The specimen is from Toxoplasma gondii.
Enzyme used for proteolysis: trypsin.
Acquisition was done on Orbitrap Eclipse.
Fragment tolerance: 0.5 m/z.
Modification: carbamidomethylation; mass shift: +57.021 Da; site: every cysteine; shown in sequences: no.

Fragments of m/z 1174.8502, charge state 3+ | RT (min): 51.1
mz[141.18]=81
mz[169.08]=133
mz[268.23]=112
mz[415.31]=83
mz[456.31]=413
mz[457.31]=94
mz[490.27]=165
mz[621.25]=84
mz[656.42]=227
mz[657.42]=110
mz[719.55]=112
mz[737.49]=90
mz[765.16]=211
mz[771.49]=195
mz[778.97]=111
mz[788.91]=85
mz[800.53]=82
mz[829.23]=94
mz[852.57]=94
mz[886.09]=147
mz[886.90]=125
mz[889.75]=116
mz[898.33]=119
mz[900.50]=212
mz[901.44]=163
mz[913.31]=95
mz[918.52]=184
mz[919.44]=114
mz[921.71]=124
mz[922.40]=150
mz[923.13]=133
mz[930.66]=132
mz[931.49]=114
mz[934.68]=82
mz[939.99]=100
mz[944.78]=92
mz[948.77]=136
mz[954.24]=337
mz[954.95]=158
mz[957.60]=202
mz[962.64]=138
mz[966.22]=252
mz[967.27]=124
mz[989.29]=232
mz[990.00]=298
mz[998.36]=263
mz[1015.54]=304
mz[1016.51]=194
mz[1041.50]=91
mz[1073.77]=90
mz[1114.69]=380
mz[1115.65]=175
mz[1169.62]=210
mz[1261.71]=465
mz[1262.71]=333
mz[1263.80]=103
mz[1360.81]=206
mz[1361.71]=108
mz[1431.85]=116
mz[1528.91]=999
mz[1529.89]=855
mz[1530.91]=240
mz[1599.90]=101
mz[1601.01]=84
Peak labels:
169.08,b2-NH3
456.31,y4
457.31,y4 13C
490.27,b5-NH3
621.25,b6-NH3
656.42,y6
657.42,y6 13C
737.49,b7
765.16,y14^2
771.49,y7
800.53,y15^2
898.33,b17^2
900.50,y8
957.60,y19-H2O^2
962.64,b19^2 or y28^3
998.36,b20^2
1015.54,y9
1016.51,y9 13C
1114.69,y10
1115.65,y10 13C
1169.62,b11
1261.71,y11
1262.71,y11 13C
1360.81,y12
1361.71,y12 13C
1431.85,y13
1528.91,y14
1529.89,y14 13C
1599.90,y15
1601.01,y15 13C
Candidate: QGTGYMVGHHTM(ox)SSTM(ox)GGAAPAVFVDEDAEPSPR, 98%
Modifications: oxidation on M12 and oxidation on M16; Elemental formula: C147H224N42O53S3; Precursor mass error: +0.0 ppm; Intensity explained: 61%; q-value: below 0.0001; Order not fixed by the main ion series: Q1-V7, G8-T11, M12-G17, G18-A19, A29-E30, P31-R34